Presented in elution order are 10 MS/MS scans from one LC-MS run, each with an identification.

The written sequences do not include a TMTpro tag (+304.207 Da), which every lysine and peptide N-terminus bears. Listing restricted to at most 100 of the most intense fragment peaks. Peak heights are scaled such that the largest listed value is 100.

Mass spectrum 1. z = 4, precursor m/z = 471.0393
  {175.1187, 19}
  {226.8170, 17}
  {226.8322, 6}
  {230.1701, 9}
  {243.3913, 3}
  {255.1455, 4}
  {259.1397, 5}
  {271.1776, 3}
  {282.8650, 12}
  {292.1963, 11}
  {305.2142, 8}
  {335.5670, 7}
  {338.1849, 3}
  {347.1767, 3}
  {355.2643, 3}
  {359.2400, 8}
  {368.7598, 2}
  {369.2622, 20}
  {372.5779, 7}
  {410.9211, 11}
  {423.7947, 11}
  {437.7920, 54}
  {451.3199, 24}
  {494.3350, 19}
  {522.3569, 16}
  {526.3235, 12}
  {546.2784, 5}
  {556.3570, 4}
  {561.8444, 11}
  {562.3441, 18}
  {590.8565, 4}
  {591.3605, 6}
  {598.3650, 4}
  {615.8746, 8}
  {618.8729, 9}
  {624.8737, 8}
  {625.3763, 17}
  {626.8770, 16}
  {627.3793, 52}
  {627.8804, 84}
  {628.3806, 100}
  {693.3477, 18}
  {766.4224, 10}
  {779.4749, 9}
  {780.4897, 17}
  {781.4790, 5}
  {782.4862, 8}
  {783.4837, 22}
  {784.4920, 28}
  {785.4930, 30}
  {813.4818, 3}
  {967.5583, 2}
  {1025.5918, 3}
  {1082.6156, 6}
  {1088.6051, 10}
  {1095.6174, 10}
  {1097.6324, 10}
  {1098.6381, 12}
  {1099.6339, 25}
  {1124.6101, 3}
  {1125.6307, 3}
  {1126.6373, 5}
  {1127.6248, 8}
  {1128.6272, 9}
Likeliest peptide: KHLQDEAK
How sure: 99%
Runners-up: none close
Precursor mass error: -1.1 ppm | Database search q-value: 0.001 | Measured neutral mass: 1880.128 Da
Labelled peaks:
  292.1963 b(2)³⁺
  305.2142 tag ion
  369.2622 b(1)²⁺
  372.5779 b(4)³⁺
  410.9211 b(5)³⁺
  437.7920 b(2)²⁺
  451.3199 y(1)
  494.3350 b(3)²⁺
  522.3569 y(2)
  615.8746 b(5)²⁺
  766.4224 y(4)

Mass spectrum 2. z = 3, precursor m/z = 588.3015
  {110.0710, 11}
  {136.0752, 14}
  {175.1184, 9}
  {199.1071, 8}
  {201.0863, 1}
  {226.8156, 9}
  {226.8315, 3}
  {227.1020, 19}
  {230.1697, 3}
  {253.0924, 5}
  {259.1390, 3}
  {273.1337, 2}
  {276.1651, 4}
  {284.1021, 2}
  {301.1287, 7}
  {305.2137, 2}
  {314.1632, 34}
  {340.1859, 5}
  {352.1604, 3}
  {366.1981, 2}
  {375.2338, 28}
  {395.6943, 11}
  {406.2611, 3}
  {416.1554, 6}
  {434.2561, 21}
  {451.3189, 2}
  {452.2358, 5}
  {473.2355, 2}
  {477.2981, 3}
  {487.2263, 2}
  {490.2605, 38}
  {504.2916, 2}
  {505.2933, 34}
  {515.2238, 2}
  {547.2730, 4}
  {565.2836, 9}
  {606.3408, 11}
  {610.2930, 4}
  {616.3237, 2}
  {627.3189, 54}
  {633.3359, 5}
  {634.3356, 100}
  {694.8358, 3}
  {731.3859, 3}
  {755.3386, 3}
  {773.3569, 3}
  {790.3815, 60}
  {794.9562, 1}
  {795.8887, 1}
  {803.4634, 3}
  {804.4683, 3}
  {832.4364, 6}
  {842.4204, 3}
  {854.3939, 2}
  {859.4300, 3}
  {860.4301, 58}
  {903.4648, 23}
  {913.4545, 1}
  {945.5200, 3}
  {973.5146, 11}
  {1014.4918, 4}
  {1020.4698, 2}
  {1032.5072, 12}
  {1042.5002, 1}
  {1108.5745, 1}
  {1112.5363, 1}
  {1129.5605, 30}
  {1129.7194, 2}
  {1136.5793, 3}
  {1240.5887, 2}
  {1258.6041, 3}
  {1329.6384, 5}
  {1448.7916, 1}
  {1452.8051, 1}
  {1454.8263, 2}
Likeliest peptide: EAEPEIYHDVTR
How sure: 99%
Runners-up: none close
Precursor mass error: -1.8 ppm | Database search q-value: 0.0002 | Measured neutral mass: 1761.883 Da
Labelled peaks:
  110.0710 immonium H
  136.0752 immonium Y
  175.1184 y(1)
  199.1071 int(EP-CO)
  201.0863 int(AE)
  227.1020 int(EP)
  253.0924 int(HD)
  259.1390 y(2)-NH3
  273.1337 int(YH-CO)
  276.1651 y(2)
  301.1287 int(YH)
  305.2137 tag ion
  314.1632 y(5)²⁺
  340.1859 int(PEI)
  352.1604 int(HDV)
  375.2338 y(3)
  395.6943 y(6)²⁺
  406.2611 a(1)
  416.1554 int(YHD)
  434.2561 b(1)
  452.2358 y(7)²⁺
  473.2355 y(4)-NH3
  477.2981 a(2)
  490.2605 y(4)
  505.2933 b(2)
  515.2238 int(YHDV)
  565.2836 y(9)²⁺
  606.3408 a(3)
  610.2930 y(5)-NH3
  616.3237 b(3)-H2O
  627.3189 y(5)
  634.3356 b(3)
  694.8358 b(9)²⁺
  731.3859 b(4)
  755.3386 int(PEIYHD)
  773.3569 y(6)-NH3
  790.3815 y(6)
  832.4364 a(5)
  842.4204 b(5)-H2O
  860.4301 b(5)
  903.4648 y(7)
  945.5200 a(6)
  973.5146 b(6)
  1014.4918 y(8)-H2O
  1032.5072 y(8)
  1108.5745 a(7)
  1112.5363 y(9)-NH3
  1129.5605 y(9)
  1136.5793 b(7)
  1240.5887 y(10)-H2O
  1258.6041 y(10)
  1329.6384 y(11)

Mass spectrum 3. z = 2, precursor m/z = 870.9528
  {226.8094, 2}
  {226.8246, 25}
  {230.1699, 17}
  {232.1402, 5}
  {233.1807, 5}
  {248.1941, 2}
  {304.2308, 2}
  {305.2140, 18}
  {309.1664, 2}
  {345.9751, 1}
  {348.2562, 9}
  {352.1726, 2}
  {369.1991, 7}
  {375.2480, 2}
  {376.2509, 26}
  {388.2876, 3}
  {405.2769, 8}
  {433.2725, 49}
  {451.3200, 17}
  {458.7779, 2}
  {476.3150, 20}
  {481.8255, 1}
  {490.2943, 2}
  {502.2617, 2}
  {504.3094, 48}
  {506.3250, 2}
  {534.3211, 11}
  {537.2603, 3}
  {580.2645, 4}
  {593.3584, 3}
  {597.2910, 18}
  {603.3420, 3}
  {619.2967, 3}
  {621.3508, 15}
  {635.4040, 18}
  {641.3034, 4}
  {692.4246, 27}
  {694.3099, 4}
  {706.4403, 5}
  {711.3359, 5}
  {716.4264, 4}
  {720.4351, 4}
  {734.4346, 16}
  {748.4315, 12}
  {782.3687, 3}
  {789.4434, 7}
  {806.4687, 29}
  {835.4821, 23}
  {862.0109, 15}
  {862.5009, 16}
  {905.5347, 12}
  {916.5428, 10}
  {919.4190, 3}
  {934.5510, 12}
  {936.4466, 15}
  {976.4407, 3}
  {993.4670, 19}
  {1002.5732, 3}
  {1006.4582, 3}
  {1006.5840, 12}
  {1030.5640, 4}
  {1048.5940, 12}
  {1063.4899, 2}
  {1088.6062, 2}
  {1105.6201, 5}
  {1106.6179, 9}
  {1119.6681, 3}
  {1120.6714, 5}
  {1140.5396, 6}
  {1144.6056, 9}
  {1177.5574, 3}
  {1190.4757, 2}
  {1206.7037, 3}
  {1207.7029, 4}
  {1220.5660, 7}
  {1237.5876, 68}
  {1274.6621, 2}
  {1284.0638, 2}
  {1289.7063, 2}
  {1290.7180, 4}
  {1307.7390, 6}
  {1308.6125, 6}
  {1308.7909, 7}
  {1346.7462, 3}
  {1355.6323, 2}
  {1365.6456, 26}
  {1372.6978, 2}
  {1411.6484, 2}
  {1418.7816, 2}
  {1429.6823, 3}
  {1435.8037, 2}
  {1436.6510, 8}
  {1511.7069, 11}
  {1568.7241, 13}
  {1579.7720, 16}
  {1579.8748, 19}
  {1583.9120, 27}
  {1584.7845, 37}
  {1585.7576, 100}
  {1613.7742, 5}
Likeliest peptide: AGAPFGPGANPMHGR
How sure: 99%
Runners-up: none close
Precursor mass error: +3.4 ppm | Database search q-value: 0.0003 | Measured neutral mass: 1739.891 Da
Labelled peaks:
  232.1402 y(2)
  305.2140 tag ion
  348.2562 a(1)
  352.1726 y(3)-NH3
  369.1991 y(3)
  376.2509 b(1)
  405.2769 a(2)
  433.2725 b(2)
  476.3150 a(3)
  504.3094 b(3)
  580.2645 y(5)-NH3
  597.2910 y(5)
  619.2967 y(12)²⁺
  694.3099 y(6)-NH3
  711.3359 y(6)
  720.4351 a(5)
  748.4315 b(5)
  782.3687 y(7)
  919.4190 y(9)-NH3
  936.4466 y(9)
  976.4407 y(10)-NH3
  993.4670 y(10)
  1002.5732 a(9)
  1030.5640 b(9)
  1140.5396 y(11)
  1144.6056 b(10)
  1220.5660 y(12)-NH3
  1237.5876 y(12)
  1365.6456 y(14)
  1372.6978 b(12)
Looks chimeric with: QTSLTVNGPSK/2 at m/z 870.51, with y(1) 451.3200, b(2) 534.3211, b(3) 621.3508, y(3) 635.4040, y(4) 692.4246, b(4) 734.4346, y(5) 806.4687, b(5) 835.4821, y(6) 905.5347, b(6) 934.5510, y(7) 1006.5840, b(7) 1048.5940, b(8) 1105.6201, y(8) 1119.6681, y(9) 1206.7037, b(10) 1289.7063, y(10) 1307.7390

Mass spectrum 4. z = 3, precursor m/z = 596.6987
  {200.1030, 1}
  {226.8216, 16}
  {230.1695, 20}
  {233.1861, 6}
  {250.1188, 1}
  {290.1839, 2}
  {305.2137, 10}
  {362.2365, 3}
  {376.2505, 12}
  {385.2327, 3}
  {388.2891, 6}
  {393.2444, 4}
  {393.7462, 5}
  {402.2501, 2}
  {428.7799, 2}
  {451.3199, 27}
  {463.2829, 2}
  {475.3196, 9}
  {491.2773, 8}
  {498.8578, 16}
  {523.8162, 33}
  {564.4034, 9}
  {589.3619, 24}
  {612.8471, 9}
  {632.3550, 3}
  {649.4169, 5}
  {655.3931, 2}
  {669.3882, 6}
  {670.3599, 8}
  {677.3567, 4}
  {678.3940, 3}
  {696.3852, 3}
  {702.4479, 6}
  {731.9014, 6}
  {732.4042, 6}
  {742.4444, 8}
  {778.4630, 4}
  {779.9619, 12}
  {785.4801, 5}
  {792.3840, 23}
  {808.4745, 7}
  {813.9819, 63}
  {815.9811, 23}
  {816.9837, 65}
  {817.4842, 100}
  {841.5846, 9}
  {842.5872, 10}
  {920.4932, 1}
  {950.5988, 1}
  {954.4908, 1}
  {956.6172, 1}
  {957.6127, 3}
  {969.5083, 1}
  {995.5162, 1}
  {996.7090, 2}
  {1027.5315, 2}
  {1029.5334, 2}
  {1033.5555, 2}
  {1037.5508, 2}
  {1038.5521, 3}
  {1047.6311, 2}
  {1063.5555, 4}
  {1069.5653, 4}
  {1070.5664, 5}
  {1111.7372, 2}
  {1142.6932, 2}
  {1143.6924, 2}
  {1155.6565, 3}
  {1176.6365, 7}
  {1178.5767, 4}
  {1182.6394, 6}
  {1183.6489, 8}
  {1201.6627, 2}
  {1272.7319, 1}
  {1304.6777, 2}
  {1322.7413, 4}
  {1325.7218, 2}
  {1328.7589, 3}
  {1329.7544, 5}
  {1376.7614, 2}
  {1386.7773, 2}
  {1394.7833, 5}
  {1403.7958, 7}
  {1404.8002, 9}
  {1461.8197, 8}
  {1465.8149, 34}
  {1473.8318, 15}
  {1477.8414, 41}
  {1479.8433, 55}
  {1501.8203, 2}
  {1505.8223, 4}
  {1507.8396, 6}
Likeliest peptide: GEWDKIK
How sure: 90%
Runners-up: none close
Precursor mass error: -1.1 ppm | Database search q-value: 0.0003 | Measured neutral mass: 1787.074 Da
Labelled peaks:
  305.2137 tag ion
  362.2365 b(1)
  451.3199 y(1)
  463.2829 a(2)
  491.2773 b(2)
  498.8578 y(3)²⁺
  564.4034 y(2)
  612.8471 b(5)²⁺
  649.4169 y(5)²⁺
  669.3882 b(6)²⁺
  677.3567 b(3)
  792.3840 b(4)
  996.7090 y(3)
  1111.7372 y(4)

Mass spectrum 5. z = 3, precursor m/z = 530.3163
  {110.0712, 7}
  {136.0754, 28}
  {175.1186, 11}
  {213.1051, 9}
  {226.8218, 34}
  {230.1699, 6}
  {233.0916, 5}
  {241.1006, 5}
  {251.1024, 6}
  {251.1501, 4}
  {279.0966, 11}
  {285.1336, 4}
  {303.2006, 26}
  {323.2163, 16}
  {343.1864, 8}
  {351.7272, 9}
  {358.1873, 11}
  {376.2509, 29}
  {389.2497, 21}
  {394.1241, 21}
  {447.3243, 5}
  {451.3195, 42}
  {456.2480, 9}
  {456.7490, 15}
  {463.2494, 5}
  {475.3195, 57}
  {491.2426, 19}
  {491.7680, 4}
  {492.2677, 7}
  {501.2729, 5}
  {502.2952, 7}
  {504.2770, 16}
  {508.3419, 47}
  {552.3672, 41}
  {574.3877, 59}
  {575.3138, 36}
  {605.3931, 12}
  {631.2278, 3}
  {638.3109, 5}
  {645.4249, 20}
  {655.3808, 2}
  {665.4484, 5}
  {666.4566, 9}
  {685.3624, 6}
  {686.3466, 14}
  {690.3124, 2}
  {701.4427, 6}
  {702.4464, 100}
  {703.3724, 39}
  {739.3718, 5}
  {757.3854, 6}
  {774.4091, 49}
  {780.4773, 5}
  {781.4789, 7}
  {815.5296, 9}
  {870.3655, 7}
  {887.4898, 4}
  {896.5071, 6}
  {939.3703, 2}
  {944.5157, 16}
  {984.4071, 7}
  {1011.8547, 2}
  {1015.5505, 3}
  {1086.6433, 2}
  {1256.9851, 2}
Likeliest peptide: AVVAGLAQADTLR
How sure: 99%
Runners-up: none close
Precursor mass error: +0.1 ppm | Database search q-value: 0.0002 | Measured neutral mass: 1587.927 Da
Labelled peaks:
  175.1186 y(1)
  343.1864 y(6)-H2O²⁺
  376.2509 b(1)
  389.2497 y(3)
  447.3243 a(2)
  475.3195 b(2)
  504.2770 y(4)
  574.3877 b(3)
  575.3138 y(5)
  645.4249 b(4)
  685.3624 y(6)-H2O
  686.3466 y(6)-NH3
  702.4464 b(5)
  703.3724 y(6)
  757.3854 y(7)-NH3
  774.4091 y(7)
  815.5296 b(6)
  887.4898 y(8)
  944.5157 y(9)
  1015.5505 y(10)

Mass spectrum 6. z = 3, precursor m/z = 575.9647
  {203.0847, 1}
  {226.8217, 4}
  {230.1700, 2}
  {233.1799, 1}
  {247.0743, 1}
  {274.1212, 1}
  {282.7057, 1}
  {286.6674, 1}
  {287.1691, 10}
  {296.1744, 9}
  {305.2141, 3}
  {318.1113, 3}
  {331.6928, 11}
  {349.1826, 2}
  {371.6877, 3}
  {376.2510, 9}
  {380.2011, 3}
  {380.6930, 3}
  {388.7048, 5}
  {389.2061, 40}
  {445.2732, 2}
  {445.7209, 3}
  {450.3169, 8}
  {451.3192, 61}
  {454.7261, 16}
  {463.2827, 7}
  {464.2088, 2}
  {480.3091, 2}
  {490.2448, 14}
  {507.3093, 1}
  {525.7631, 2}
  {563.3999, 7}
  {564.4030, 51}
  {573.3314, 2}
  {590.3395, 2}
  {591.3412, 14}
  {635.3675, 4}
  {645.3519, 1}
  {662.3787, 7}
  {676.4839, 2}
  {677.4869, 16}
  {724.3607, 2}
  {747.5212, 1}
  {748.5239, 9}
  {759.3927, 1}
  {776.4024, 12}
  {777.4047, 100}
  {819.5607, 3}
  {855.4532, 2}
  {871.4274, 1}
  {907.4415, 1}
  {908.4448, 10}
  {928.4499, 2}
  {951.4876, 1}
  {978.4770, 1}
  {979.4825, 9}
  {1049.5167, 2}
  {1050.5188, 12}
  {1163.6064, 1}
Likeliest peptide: TTQYGFFIDSSR
How sure: 90%
Runners-up: none close
Precursor mass error: +1.6 ppm | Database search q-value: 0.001 | Measured neutral mass: 1724.872 Da
Labelled peaks:
  305.2141 tag ion
  349.1826 y(3)
  464.2088 y(4)
  507.3093 b(2)
  635.3675 b(3)
  724.3607 y(6)
  855.4532 b(5)
  871.4274 y(7)
  928.4499 y(8)
Looks chimeric with: ASQADMAALIK/3 at m/z 576.34, with y(1) 451.3192, b(2) 463.2827, y(2) 564.4030, b(3) 591.3412, b(4) 662.3787, y(3) 677.4869, y(4) 748.5239, b(5) 777.4047, y(5) 819.5607, b(6) 908.4448, b(7) 979.4825, b(8) 1050.5188, b(9) 1163.6064

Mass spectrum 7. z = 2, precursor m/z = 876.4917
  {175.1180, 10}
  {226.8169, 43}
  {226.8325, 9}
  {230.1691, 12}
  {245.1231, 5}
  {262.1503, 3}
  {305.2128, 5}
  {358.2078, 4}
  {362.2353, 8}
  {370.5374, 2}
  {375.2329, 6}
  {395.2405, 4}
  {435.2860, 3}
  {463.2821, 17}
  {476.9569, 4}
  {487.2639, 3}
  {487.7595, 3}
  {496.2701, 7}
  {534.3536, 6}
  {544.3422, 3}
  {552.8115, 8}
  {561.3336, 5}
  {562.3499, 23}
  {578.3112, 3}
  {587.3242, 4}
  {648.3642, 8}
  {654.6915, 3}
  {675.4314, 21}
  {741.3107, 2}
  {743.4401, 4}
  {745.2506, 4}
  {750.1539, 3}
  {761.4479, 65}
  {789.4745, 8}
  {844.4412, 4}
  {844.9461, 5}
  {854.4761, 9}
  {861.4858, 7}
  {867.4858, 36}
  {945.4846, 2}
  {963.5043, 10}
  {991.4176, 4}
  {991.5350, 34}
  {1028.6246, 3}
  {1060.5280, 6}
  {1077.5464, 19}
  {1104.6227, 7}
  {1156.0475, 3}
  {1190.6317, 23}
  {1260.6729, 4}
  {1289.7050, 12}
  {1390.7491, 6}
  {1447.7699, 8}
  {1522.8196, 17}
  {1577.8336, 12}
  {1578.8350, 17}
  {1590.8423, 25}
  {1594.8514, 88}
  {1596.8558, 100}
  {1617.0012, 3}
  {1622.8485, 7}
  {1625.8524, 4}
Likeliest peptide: GTVLNSDISSVISR
How sure: 99%
Runners-up: none close
Precursor mass error: -3.5 ppm | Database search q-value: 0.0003 | Measured neutral mass: 1750.969 Da
Labelled peaks:
  175.1180 y(1)
  245.1231 y(2)-NH3
  262.1503 y(2)
  305.2128 tag ion
  358.2078 y(3)-NH3
  362.2353 b(1)
  375.2329 y(3)
  435.2860 a(2)
  463.2821 b(2)
  534.3536 a(3)
  544.3422 b(3)-H2O
  561.3336 y(5)
  562.3499 b(3)
  648.3642 y(6)
  675.4314 b(4)
  743.4401 y(7)-H2O
  761.4479 y(7)
  789.4745 b(5)
  867.4858 parent-H2O²⁺
  963.5043 y(9)
  991.5350 b(7)
  1060.5280 y(10)-NH3
  1077.5464 y(10)
  1104.6227 b(8)
  1190.6317 y(11)
  1260.6729 b(10)-H2O
  1289.7050 y(12)
  1390.7491 y(13)

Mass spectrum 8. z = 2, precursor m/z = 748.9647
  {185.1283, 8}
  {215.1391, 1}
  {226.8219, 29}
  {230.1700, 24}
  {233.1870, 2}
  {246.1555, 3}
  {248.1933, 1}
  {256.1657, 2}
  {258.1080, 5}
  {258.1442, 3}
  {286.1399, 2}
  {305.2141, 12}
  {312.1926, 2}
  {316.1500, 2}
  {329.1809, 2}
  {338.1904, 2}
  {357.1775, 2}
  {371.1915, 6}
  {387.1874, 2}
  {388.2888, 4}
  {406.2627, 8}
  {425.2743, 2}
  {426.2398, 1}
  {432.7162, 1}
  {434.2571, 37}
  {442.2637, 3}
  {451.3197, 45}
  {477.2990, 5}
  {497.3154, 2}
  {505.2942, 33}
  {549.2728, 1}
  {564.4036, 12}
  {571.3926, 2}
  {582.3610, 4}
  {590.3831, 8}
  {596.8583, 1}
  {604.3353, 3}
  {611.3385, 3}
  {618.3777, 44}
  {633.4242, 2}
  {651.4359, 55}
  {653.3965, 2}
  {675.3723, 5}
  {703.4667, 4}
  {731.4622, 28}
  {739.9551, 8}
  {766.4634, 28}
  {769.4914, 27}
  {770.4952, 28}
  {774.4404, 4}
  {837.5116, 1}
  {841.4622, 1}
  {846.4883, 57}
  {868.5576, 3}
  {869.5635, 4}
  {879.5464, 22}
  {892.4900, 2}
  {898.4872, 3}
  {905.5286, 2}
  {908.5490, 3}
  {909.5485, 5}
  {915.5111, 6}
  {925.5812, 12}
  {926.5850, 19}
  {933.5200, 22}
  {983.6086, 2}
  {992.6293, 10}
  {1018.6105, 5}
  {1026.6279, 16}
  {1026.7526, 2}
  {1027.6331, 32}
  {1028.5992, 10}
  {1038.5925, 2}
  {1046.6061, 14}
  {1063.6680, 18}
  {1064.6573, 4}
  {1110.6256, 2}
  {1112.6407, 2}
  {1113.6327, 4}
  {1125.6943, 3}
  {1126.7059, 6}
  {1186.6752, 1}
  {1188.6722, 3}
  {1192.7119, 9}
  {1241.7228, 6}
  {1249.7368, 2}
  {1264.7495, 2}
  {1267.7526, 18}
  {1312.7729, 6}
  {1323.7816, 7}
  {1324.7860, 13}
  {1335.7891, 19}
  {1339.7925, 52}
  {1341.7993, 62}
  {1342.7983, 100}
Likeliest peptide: EALLDSLK
How sure: 99%
Runners-up: none close
Precursor mass error: +2.8 ppm | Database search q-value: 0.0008 | Measured neutral mass: 1495.915 Da
Labelled peaks:
  185.1283 int(AL)
  305.2141 tag ion
  316.1500 int(LDS)
  406.2627 a(1)
  434.2571 b(1)
  451.3197 y(1)
  477.2990 a(2)
  505.2942 b(2)
  564.4036 y(2)
  590.3831 a(3)
  618.3777 b(3)
  633.4242 y(3)-H2O
  651.4359 y(3)
  703.4667 a(4)
  731.4622 b(4)
  739.9551 parent-H2O²⁺
  766.4634 y(4)
  846.4883 b(5)
  879.5464 y(5)
  905.5286 a(6)
  915.5111 b(6)-H2O
  933.5200 b(6)
  992.6293 y(6)
  1018.6105 a(7)
  1028.5992 b(7)-H2O
  1046.6061 b(7)
  1063.6680 y(7)

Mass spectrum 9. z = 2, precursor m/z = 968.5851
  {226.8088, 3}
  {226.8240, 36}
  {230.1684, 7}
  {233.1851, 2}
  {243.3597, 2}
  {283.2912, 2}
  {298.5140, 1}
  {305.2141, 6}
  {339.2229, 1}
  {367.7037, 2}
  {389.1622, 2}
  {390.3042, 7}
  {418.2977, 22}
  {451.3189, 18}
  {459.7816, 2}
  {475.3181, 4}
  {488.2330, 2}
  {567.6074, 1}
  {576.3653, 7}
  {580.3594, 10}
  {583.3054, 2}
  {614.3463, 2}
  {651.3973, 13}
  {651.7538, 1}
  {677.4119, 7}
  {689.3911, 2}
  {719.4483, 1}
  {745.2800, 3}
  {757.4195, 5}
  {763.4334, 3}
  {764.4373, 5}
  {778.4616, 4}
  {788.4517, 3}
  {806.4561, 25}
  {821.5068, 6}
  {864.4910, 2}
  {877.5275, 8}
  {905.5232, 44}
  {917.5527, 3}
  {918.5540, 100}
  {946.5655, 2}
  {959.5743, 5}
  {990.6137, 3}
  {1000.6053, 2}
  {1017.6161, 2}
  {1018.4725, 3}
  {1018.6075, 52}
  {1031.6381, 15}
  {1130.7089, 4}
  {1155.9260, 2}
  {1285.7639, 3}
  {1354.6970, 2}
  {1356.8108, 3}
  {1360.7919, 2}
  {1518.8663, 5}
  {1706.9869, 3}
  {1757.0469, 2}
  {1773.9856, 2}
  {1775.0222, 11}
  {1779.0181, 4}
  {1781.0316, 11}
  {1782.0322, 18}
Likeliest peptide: IGTTEVIPGLAEK
How sure: 99%
Runners-up: none close
Precursor mass error: +1.0 ppm | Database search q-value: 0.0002 | Measured neutral mass: 1935.156 Da
Labelled peaks:
  305.2141 tag ion
  389.1622 int(GTTE)
  390.3042 a(1)
  418.2977 b(1)
  451.3189 y(1)
  459.7816 y(6)²⁺
  475.3181 b(2)
  576.3653 b(3)
  580.3594 y(2)
  651.3973 y(3)
  677.4119 b(4)
  778.4616 a(5)
  788.4517 b(5)-H2O
  806.4561 b(5)
  821.5068 y(5)
  877.5275 a(6)
  905.5232 b(6)
  918.5540 y(6)
  959.5743 parent-H2O²⁺
  990.6137 a(7)
  1000.6053 b(7)-H2O
  1018.6075 b(7)
  1031.6381 y(7)
  1130.7089 y(8)
  1285.7639 b(10)
  1356.8108 b(11)
  1360.7919 y(10)
  1518.8663 y(12)

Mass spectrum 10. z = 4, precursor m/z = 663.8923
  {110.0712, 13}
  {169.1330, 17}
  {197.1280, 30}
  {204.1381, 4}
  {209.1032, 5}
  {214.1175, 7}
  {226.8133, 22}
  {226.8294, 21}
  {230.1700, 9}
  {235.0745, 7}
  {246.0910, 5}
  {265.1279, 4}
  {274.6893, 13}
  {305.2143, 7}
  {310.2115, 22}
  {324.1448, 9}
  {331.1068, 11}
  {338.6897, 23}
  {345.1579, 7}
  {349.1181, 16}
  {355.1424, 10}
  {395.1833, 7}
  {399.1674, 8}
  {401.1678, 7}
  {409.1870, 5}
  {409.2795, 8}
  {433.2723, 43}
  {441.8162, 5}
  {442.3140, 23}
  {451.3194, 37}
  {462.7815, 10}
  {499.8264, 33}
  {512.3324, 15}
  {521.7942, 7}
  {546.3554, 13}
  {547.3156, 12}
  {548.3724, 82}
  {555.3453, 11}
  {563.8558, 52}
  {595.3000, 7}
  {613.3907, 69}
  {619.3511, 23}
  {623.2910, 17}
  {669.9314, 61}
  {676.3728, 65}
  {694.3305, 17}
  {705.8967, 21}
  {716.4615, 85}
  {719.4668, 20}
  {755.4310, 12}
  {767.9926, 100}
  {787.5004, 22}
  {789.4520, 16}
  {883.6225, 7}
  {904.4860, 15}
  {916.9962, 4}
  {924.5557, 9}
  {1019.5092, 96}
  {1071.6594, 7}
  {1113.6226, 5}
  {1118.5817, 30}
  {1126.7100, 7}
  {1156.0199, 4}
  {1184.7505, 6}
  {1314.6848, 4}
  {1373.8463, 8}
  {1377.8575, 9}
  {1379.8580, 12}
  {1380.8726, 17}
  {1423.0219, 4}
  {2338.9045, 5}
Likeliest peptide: QWGIDDVPVIVQDKK
How sure: 99%
Runners-up: none close
Precursor mass error: -2.5 ppm | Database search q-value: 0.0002 | Measured neutral mass: 2651.540 Da
Labelled peaks:
  169.1330 int(VP-CO)
  197.1280 int(VP)
  305.2143 tag ion
  310.2115 int(PVI)
  401.1678 int(GIDD)
  409.2795 int(VPVI)
  433.2723 b(1)
  442.3140 y(2)²⁺
  451.3194 y(1)
  499.8264 y(3)²⁺
  512.3324 y(8)³⁺
  555.3453 y(4)-NH3²⁺
  563.8558 y(4)²⁺
  613.3907 y(5)²⁺
  619.3511 b(2)
  669.9314 y(6)²⁺
  676.3728 b(3)
  719.4668 y(7)²⁺
  767.9926 y(8)²⁺
  789.4520 b(4)
  883.6225 y(2)
  904.4860 b(5)
  1019.5092 b(6)
  1118.5817 b(7)
  1126.7100 y(4)

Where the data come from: Enzymatic digestion was performed using trypsin. These spectra were measured on Orbitrap Fusion Lumos.